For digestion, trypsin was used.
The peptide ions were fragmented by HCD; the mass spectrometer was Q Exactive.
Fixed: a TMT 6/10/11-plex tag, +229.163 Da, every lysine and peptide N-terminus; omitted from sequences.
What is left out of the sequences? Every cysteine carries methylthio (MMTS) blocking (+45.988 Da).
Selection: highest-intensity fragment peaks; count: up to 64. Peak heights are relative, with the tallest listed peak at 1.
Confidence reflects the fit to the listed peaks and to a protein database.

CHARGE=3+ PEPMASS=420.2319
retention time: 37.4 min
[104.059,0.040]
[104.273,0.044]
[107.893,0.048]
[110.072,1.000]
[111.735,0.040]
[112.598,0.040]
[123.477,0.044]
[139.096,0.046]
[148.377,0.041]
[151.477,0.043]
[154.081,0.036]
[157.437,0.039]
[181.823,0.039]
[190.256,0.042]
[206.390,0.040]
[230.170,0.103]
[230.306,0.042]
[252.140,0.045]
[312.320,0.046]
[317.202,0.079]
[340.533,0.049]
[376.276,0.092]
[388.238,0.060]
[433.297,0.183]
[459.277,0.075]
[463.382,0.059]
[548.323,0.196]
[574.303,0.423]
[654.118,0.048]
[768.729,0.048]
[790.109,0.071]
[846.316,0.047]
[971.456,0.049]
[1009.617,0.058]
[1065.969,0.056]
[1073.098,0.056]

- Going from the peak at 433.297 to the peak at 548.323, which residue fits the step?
  Spacing 115.026 -> aspartate (D), residue mass 115.027.

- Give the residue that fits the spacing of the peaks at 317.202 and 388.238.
  gap=71.036; residue=alanine (A); residue mass=71.037

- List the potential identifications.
  1. SAADHDGK | very strong

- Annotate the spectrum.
  immonium H at 110.072 | intact tag at 230.170 | b_1 at 317.202 | y_1 at 376.276 | b_2 at 388.238 | y_2 at 433.297 | b_3 at 459.277 | y_3 at 548.323 | b_4 at 574.303

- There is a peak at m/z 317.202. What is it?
  The annotation at m/z 317.202 is b_1, which stands for the first residue (S), charge 1+.

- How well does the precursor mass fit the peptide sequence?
  We calculate m/z 420.2312, so the error is +1.6 ppm.

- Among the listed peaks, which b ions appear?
  b1, b2, b3 and b4.

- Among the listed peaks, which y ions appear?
  y1, y2 and y3.